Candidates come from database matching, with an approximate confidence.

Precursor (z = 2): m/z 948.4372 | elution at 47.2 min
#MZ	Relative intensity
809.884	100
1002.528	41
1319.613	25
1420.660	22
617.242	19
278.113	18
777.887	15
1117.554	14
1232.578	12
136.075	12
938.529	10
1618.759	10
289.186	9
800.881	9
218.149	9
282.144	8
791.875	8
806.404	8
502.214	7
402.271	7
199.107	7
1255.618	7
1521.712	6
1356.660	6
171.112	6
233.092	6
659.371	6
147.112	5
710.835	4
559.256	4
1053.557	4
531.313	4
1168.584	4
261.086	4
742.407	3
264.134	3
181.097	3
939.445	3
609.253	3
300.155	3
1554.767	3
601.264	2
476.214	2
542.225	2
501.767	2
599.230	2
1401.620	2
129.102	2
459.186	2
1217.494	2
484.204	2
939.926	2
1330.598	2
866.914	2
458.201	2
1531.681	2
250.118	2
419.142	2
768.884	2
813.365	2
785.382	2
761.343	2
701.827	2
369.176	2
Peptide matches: {"YNPTTSDDPVM(ox)QELAAK": "99%"}
Mass error: -1.1 ppm | Explained intensity: 90% | Backbone bonds with an ion: 14 of 16 | Residues whose order the peaks leave open: Y1-N2, P9-V10
Identified fragments:
- 129.102: y1-H2O
- 136.075: imm(Y)
- 147.112: y1
- 171.112: internal PT-CO
- 181.097: internal PT-H2O
- 199.107: internal PT
- 218.149: y2
- 250.118: a2
- 261.086: b2-NH3
- 278.113: b2
- 282.144: internal PTT-H2O
- 289.186: y3
- 300.155: internal PTT
- 402.271: y4
- 419.142: internal TSDD
- 458.201: b4-H2O
- 459.186: b4-NH3
- 476.214: b4
- 501.767: y9++
- 502.214: internal PTTSD
- 531.313: y5
- 559.256: b5-H2O
- 601.264: internal PVM(ox)QE
- 617.242: internal PTTSDD
- 659.371: y6
- 701.827: y13-H2O++
- 710.835: y13++
- 742.407: y7-CH4SO
- 777.887: y15-CH4SO++
- 800.881: y15-H2O++
- 806.404: y7
- 809.884: y15++
- 938.529: y9-CH4SO
- 939.926: precursor-NH3++
- 1002.528: y9
- 1053.557: y10-CH4SO
- 1117.554: y10
- 1168.584: y11-CH4SO
- 1232.578: y11
- 1255.618: y12-CH4SO
- 1319.613: y12
- 1356.660: y13-CH4SO
- 1420.660: y13
- 1521.712: y14
- 1554.767: y15-CH4SO
- 1618.759: y15

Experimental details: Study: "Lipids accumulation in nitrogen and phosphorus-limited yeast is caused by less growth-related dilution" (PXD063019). Organisms in this study: Yarrowia lipolytica and Rhodotorula toruloides. Experimental condition: strain: IFO0880; material: cells; method: label-free data-dependent acquisition, Orbitrap Fusion Lumos. Cleavage enzyme: trypsin. Tandem mass spectra were obtained by HCD.